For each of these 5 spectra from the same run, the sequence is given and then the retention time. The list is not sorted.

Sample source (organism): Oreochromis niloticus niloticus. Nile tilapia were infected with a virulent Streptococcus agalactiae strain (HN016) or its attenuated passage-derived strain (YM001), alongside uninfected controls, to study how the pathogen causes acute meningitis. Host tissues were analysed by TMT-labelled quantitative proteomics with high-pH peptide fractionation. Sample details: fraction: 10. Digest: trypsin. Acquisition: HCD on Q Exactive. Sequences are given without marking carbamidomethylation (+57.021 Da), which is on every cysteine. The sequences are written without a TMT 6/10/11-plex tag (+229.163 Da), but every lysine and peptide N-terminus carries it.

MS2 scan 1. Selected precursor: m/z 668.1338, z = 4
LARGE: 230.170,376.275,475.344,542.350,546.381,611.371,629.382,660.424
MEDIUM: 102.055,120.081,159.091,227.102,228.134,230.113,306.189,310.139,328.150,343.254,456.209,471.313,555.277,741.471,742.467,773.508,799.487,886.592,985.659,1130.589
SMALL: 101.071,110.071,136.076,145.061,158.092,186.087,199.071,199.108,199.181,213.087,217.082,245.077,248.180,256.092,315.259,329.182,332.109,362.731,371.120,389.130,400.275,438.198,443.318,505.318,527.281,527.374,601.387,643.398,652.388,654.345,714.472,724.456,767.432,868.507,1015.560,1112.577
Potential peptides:
1. LGAASLGSEDPETQVVLINAVK 0.99
Explained peaks: 376.275: y1 | 475.344: y2 | 546.381: y3 | 660.424: y4 | 773.508: y5 | 886.592: y6 | 985.659: y7 | 343.254: b1 | 400.275: b2 | 471.313: b3 | 542.350: b4 | 629.382: b5 | 742.467: b6 | 799.487: b7 | 1015.560: b9 | 1130.589: b10 | 643.398: y4-NH3 | 611.371: b5-H2O | 724.456: b6-H2O | 868.507: b8-H2O | 1112.577: b10-H2O | 315.259: a1 | 443.318: a3 | 601.387: a5 | 714.472: a6 | 145.061: int. GS | 158.092: int. NA-CO | 186.087: int. NA | 199.071: int. SE-H2O | 199.108: int. PE-CO | 213.087: int. DP | 217.082: int. SE | 227.102: int. PE | 228.134: int. QV | 230.113: int. TQ | 245.077: int. ED | 310.139: int. PET-H2O | 328.150: int. PET | 329.182: int. TQV | 332.109: int. SED | 389.130: int. GSED | 456.209: int. PETQ | 555.277: int. PETQV | 654.345: int. PETQVV | 101.071: immonium Q | 102.055: immonium E | 230.170: tag ion
Retention time: 80.4 min

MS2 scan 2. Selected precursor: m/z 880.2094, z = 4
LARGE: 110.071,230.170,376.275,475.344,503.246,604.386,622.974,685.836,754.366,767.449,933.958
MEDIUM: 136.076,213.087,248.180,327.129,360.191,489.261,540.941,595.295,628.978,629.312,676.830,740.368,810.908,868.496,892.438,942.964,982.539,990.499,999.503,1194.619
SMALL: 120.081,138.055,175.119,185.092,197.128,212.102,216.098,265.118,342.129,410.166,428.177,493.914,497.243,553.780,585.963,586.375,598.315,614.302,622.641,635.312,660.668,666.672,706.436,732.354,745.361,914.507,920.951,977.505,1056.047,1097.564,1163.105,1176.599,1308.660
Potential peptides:
1. CKDDEYTHLYTLIVNPDNTYEVK 0.99
Explained peaks: 376.275: y1 | 475.344: y2 | 604.386: y3 | 767.449: y4 | 868.496: y5 | 982.539: y6 | 1097.564: y7 | 1194.619: y8 | 1308.660: y9 | 977.505: b4 | 489.261: b4^2+ | 553.780: b5^2+ | 635.312: b6^2+ | 685.836: b7^2+ | 754.366: b8^2+ | 503.246: b8^3+ | 810.908: b9^2+ | 540.941: b9^3+ | 892.438: b10^2+ | 595.295: b10^3+ | 942.964: b11^2+ | 628.978: b11^3+ | 999.503: b12^2+ | 666.672: b12^3+ | 1056.047: b13^2+ | 586.375: y3-H2O | 1176.599: y8-H2O | 676.830: b7-H2O^2+ | 745.361: b8-H2O^2+ | 933.958: b11-H2O^2+ | 990.499: b12-H2O^2+ | 185.092: int. PD-CO | 212.102: int. NP | 213.087: int. PD | 216.098: int. NT | 265.118: int. YT | 327.129: int. NPD | 428.177: int. PDNT | 110.071: immonium H | 136.076: immonium Y | 230.170: tag ion | 629.312: b11^3+ 13C
Retention time: 75.8 min

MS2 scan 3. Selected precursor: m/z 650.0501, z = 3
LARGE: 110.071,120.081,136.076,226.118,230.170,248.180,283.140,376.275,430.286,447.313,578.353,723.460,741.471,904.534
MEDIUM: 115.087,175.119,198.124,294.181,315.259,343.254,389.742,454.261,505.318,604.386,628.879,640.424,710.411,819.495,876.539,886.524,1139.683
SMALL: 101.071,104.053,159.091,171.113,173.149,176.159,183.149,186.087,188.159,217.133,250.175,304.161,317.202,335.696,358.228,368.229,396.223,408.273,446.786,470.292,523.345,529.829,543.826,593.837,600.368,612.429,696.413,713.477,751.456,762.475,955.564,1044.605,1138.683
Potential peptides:
1. LSPITYPQGLAMAK 0.99
Explained peaks: 376.275: y1 | 447.313: y2 | 578.353: y3 | 762.475: y5 | 819.495: y6 | 1044.605: y8 | 343.254: b1 | 430.286: b2 | 640.424: b4 | 741.471: b5 | 904.534: b6 | 723.460: b5-H2O | 886.524: b6-H2O | 315.259: a1 | 612.429: a4 | 713.477: a5 | 876.539: a6 | 171.113: int. GL | 186.087: int. QG | 198.124: int. PQ-CO | 226.118: int. PQ | 283.140: int. PQG | 396.223: int. PQGL | 101.071: immonium Q | 104.053: immonium M | 136.076: immonium Y | 230.170: tag ion
Retention time: 74.3 min

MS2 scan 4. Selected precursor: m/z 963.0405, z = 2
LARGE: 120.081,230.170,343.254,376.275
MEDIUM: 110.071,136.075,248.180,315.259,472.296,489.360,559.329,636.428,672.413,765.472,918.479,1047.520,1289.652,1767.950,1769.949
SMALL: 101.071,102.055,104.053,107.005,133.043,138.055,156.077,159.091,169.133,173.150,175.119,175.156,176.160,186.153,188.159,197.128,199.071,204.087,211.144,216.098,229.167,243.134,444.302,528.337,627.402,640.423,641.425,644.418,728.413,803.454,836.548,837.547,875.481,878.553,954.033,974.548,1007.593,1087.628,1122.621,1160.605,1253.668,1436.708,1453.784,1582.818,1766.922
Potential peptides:
1. IESLMDEIEFLK 0.99
Explained peaks: 376.275: y1 | 489.360: y2 | 636.428: y3 | 765.472: y4 | 878.553: y5 | 1007.593: y6 | 1122.621: y7 | 1253.668: y8 | 1453.784: y10 | 1582.818: y11 | 343.254: b1 | 472.296: b2 | 559.329: b3 | 672.413: b4 | 803.454: b5 | 918.479: b6 | 1047.520: b7 | 1160.605: b8 | 1289.652: b9 | 1436.708: b10 | 315.259: a1 | 444.302: a2 | 644.418: a4 | 954.033: precursor-H2O^2+ | 243.134: int. EI | 102.055: immonium E | 104.053: immonium M | 120.081: immonium F | 230.170: tag ion
Retention time: 92.6 min

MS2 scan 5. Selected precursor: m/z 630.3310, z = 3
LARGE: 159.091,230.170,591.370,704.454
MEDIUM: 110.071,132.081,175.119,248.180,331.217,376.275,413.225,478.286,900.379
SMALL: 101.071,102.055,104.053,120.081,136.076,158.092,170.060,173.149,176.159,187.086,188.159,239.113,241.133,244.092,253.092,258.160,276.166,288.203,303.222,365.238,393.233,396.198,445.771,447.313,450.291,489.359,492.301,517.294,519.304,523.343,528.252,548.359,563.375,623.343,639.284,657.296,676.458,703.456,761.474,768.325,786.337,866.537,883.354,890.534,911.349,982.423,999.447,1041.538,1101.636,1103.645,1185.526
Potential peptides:
1. TFLIWVNEEDHTR 0.99
Explained peaks: 175.119: y1 | 276.166: y2 | 413.225: y3 | 528.252: y4 | 657.296: y5 | 786.337: y6 | 900.379: y7 | 999.447: y8 | 1185.526: y9 | 331.217: b1 | 478.286: b2 | 591.370: b3 | 704.454: b4 | 890.534: b5 | 1103.645: b7 | 158.092: y1-NH3 | 396.198: y3-NH3 | 639.284: y5-H2O | 768.325: y6-H2O | 883.354: y7-NH3 | 982.423: y8-NH3 | 303.222: a1 | 450.291: a2 | 563.375: a3 | 676.458: a4 | 239.113: int. HT | 244.092: int. NE | 253.092: int. DH | 102.055: immonium E | 110.071: immonium H | 120.081: immonium F | 159.091: immonium W | 230.170: tag ion
Retention time: 72.9 min